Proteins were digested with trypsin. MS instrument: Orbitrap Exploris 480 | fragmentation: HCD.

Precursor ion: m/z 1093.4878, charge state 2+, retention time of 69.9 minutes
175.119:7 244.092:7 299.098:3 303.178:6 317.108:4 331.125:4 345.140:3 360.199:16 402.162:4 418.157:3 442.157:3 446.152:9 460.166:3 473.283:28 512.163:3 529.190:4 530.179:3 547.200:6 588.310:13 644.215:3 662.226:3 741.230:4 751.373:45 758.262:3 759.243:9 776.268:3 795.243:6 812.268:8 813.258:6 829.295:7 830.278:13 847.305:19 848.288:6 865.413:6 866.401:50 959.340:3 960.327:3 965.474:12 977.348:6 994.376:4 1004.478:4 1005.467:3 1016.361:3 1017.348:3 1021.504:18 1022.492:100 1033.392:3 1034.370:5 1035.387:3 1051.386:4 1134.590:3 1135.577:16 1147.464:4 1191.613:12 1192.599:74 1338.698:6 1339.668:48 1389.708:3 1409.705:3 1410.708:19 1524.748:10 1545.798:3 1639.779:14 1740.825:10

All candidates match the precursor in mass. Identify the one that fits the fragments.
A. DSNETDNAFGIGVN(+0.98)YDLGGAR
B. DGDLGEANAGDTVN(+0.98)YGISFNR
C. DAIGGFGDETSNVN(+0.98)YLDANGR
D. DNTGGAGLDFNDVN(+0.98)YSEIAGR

Chosen: A (DSNETDNAFGIGVN(+0.98)YDLGGAR).

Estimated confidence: very strong
Marked peaks: y10 = 1022.492; y12 = 1192.599; y8 = 866.401; y13 = 1339.668; y7 = 751.373; y5 = 473.283; b8 = 847.305; y14 = 1410.708; y4 = 360.199; y11 = 1135.577; y16 = 1639.779; y6 = 588.310; b8-NH3 = 830.278; y9 = 965.474; y15 = 1524.748; y17 = 1740.825; b4 = 446.152; b7-NH3 = 759.243; b8-H2O = 829.295; NE internal = 244.092; y1 = 175.119; b9-NH3 = 977.348; y3 = 303.178; b5 = 547.200; b10-NH3 = 1034.370; b3 = 317.108; b10 = 1051.386; b5-H2O = 529.190; b9 = 994.376; b11-NH3 = 1147.464; SNE internal = 331.125; TDNA internal = 402.162; y10-H2O = 1004.478; b6-H2O = 644.215; b7 = 776.268; b5-NH3 = 530.179; b6 = 662.226; NETD internal = 460.166; NET internal = 345.140; b7-H2O = 758.262; b3-H2O = 299.098; b10-H2O = 1033.392; y10-NH3 = 1005.467; a4 = 418.157